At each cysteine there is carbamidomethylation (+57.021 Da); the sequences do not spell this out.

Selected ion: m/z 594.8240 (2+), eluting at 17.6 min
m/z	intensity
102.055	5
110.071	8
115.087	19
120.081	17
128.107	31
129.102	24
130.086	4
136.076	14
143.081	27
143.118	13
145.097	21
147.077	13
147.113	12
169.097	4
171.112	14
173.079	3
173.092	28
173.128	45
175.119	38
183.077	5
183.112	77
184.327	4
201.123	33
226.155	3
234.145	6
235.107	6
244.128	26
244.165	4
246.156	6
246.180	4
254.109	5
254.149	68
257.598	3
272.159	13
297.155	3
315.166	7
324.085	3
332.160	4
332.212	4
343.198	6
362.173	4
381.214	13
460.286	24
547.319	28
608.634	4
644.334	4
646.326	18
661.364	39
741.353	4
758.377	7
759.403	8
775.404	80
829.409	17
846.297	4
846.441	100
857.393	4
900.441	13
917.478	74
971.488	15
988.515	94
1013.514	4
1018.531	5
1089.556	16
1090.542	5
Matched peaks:
* 175.119 = y1
* 246.156 = y2
* 460.286 = y4
* 547.319 = y5
* 661.364 = y6
* 775.404 = y7
* 846.441 = y8
* 917.478 = y9
* 988.515 = y10
* 1089.556 = y11
* 201.123 = b2
* 272.159 = b3
* 343.198 = b4
* 644.334 = y6-NH3
* 758.377 = y7-NH3
* 829.409 = y8-NH3
* 900.441 = y9-NH3
* 971.488 = y10-NH3
* 183.112 = b2-H2O
* 254.149 = b3-H2O
* 173.128 = a2
* 244.165 = a3
* 115.087 = internal-AA-CO
* 143.081 = internal-AA
* 145.097 = internal-TA-CO
* 173.092 = internal-TA
* 244.128 = internal-TAA
* 315.166 = internal-TAAA
Peptide call: VTAAANNSTLAR [90%]
Mods: none | Elemental formula: C48H85N17O18 | Theoretical neutral mass: 1187.6258 Da | Mass error: +6.4 ppm | Share of listed intensity explained: 76% | Cleavages seen: 10 of 11 | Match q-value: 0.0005 | Measured neutral mass: 1187.633 Da | Residues the ladder does not order: T9-L10

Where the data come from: Digestion of the proteins employed trypsin. Spectra were acquired on Q Exactive.